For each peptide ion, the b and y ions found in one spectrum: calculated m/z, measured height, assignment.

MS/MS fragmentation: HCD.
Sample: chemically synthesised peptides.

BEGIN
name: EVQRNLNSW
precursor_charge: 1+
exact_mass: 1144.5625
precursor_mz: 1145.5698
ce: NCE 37
|m/z|rel. int.|ion|
|---|---|---|
|205.097|99|y1|
|229.118|210|b2|
|292.129|197|y2|
|357.177|542|b3|
|513.278|999|b4|
|627.321|506|b5|
|740.405|148|b6|
|789.400|234|y6|
|854.448|555|b7|
|917.459|222|y7|
|941.480|801|b8|
|1016.527|542|y8|
END

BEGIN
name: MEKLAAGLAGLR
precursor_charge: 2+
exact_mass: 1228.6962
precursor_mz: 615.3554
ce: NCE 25
|m/z|rel. int.|ion|
|---|---|---|
|261.090|166|b2|
|389.185|250|b3|
|485.314|833|y10^2|
|502.269|500|b4|
|549.835|166|y11^2|
|573.307|250|b5|
|586.367|416|y6|
|644.344|166|b6|
|657.404|583|y7|
|728.441|999|y8|
|841.525|666|y9|
|969.620|166|y10|
END

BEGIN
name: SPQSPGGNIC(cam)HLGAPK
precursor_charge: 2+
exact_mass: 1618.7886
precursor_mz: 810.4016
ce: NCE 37
|m/z|rel. int.|ion|
|---|---|---|
|147.113|310|y1|
|185.092|470|b2|
|244.166|999|y2|
|313.151|719|b3|
|315.203|90|y3|
|372.224|350|y4|
|400.183|340|b4|
|485.308|250|y5|
|497.235|70|b5|
|562.287|80|y11^2|
|610.814|270|y12^2|
|622.367|310|y6|
|654.330|90|y13^2|
|782.398|300|y7|
|895.482|100|y8|
|1009.525|80|y9|
|1066.546|120|y10|
|1123.568|220|y11|
|1220.620|989|y12|
|1305.600|60|b13|
|1307.652|250|y13|
END

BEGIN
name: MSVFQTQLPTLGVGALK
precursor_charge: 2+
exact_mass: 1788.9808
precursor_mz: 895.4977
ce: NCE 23
|m/z|rel. int.|ion|
|---|---|---|
|147.113|30|y1|
|219.080|20|b2|
|260.197|40|y2|
|318.148|80|b3|
|331.234|20|y3|
|388.255|150|y4|
|465.217|80|b4|
|487.324|20|y5|
|544.345|160|y6|
|593.275|130|b5|
|657.429|40|y7|
|663.393|50|y13^2|
|694.323|80|b6|
|736.927|190|y14^2|
|758.477|20|y8|
|822.381|130|b7|
|829.977|20|y16^2|
|855.530|999|y9|
|935.466|330|b8|
|968.614|320|y10|
|1096.672|180|y11|
|1197.720|260|y12|
|1246.650|30|b11|
|1325.779|90|y13|
|1402.740|30|b13|
|1472.847|30|y14|
|1530.798|10|b15|
END

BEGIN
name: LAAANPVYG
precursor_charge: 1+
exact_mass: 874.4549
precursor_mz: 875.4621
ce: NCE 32
|m/z|rel. int.|ion|
|---|---|---|
|185.128|190|b2|
|239.103|380|y2|
|256.166|340|b3|
|327.203|150|b4|
|338.171|60|y3|
|435.224|999|y4|
|441.246|370|b5|
|538.298|190|b6|
|549.267|100|y5|
|637.367|140|b7|
|800.430|50|b8|
END